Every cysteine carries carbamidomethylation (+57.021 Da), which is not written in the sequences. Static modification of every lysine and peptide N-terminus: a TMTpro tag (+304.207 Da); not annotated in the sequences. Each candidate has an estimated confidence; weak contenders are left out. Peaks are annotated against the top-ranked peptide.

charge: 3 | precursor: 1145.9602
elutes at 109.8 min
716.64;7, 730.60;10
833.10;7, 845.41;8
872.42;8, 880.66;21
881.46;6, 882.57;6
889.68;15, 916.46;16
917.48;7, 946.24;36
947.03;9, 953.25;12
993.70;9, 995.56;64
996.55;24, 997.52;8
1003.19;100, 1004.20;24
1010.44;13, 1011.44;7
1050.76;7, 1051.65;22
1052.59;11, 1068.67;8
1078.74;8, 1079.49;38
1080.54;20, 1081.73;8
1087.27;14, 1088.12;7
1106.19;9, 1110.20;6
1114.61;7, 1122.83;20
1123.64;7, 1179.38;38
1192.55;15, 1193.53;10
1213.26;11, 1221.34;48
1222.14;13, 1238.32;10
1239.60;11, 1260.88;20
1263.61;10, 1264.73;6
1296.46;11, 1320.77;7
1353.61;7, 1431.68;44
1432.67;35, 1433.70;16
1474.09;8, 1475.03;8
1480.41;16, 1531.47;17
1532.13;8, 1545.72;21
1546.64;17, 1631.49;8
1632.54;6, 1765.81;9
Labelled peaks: {"833.10": "b12^2+", "845.41": "y7", "889.68": "b13^2+", "916.46": "y8", "917.48": "y8 isotope", "946.24": "b14^2+", "995.56": "b6", "996.55": "b6 isotope", "1003.19": "b15^2+", "1010.44": "y18^2+", "1051.65": "b16^2+", "1079.49": "y9", "1080.54": "y9 isotope", "1087.27": "b17^2+", "1122.83": "b18^2+", "1179.38": "b19^2+", "1192.55": "y10", "1193.53": "y10 isotope", "1221.34": "y22^2+", "1260.88": "b20^2+", "1263.61": "y11", "1264.73": "y11 isotope", "1296.46": "b21^2+", "1431.68": "y13", "1432.67": "y13 isotope", "1531.47": "b25^2+", "1545.72": "y14", "1546.64": "y14 isotope", "1631.49": "b27^2+"}
Proposed sequence: LVHDLLPPEVCSLLNPAAIYANNEISLR
Confidence: 99%
Mods: only the fixed ones; Monoisotopic mass: 3434.8557 Da; Intensity explained: 68%; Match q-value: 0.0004; Protein: Isoform 2 of 5'-nucleotidase domain-containing protein 2 (NT5DC2, Q9H857-2); Residues: 75-102; Species: Homo sapiens; Precursor neutral mass: 3434.859 Da; Residues whose order the peaks leave open: L1-L6, P7-V10, C11-S12, N22-I25, S26-L27

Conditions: Organism: Homo sapiens. Experimental condition: material: retina (macular punch inferior to fovea); mixed in multiplex: post-mortem interval 12 h and 18 h, 7 donors; fraction: high pH fraction 34% acetonitrile. Digestion: trypsin. Precursors were fragmented using CID; instrument: Orbitrap Eclipse. Fragment masses are of low resolution, good to about 0.5 m/z.